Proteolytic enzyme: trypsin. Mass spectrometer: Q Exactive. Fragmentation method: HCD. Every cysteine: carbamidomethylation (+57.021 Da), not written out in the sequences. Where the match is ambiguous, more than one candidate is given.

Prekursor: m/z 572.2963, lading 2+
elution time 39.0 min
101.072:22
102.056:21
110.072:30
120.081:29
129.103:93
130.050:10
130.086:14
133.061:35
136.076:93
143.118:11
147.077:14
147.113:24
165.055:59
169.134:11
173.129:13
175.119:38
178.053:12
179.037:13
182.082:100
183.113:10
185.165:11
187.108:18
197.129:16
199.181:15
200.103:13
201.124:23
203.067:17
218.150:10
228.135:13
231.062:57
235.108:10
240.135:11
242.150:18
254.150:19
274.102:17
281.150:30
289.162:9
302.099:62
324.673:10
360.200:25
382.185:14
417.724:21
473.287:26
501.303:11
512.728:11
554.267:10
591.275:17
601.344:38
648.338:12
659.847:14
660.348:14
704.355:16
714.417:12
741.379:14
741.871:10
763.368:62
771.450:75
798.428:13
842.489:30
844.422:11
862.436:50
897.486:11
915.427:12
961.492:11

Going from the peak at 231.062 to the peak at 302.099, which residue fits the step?
The gap comes to 71.037. The residue that fits is alanine (A), residue mass 71.037.

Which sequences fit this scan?
DDAAGLQIANR (very high, 99%)

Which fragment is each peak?
101.072 [immonium Q]; 175.119 [y1]; 200.103 [internal AAG]; 203.067 [a2]; 231.062 [b2]; 242.150 [internal AGL]; 274.102 [a3]; 289.162 [y2]; 302.099 [b3]; 360.200 [y3]; 473.287 [y4]; 601.344 [y5]; 771.450 [y7]; 842.489 [y8]